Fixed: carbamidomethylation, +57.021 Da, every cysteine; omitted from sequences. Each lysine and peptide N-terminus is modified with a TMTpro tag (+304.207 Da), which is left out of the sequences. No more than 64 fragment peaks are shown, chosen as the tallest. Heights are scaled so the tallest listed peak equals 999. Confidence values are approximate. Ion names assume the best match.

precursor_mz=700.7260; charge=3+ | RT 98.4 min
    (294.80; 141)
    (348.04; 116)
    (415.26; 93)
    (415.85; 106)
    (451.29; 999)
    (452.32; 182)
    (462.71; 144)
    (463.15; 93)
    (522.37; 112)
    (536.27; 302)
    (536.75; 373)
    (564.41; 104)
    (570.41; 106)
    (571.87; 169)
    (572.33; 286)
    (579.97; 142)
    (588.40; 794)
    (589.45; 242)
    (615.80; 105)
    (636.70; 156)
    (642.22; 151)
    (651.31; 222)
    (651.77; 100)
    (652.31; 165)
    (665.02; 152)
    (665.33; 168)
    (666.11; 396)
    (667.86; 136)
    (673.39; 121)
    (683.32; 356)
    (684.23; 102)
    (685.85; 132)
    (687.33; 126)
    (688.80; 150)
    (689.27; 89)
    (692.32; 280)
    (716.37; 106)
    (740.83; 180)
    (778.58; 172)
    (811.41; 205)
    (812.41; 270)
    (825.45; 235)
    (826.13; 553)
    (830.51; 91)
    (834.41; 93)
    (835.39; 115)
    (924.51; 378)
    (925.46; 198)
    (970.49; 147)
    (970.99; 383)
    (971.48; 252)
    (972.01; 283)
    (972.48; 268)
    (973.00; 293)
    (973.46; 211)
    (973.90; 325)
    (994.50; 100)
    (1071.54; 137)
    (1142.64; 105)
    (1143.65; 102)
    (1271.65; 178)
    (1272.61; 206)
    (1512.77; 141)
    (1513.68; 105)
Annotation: 451.29 = y1, 588.40 = y2, 924.51 = b5, 536.75 = b6(2+), 812.41 = y4-NH3, 589.45 = y2 M+1, 825.45 = b11(2+), 811.41 = b4, 925.46 = b5 M+1, 452.32 = y1 M+1, 1271.65 = b8, 571.87 = b7(2+), 1512.77 = b10, 294.80 = y2(2+), 1071.54 = b6, 570.41 = y2-H2O, 716.37 = y3, 1142.64 = b7, 1513.68 = b10 M+1, 415.26 = y4(2+)
Interpretation: TFEELFAELQHK [high]
Modifications: only the fixed ones
Formula: C85[13C]14H152N18[15N]4O27
Calculated monoisotopic mass: 2099.1548 Da
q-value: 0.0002
Protein's organism: Streptomyces formicae
Neutral mass: 2099.156 Da
Order taken from the database: T1-E4

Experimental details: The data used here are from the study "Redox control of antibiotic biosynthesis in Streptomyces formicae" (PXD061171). Organism: Streptomyces formicae. Sample conditions: material: whole-cell biomass; medium: SFM agar; time: 5 days growth. Enzyme used for proteolysis: trypsin. Instrument and fragmentation method: Orbitrap Eclipse, CID. The fragment scans are low resolution (about ±0.5 m/z).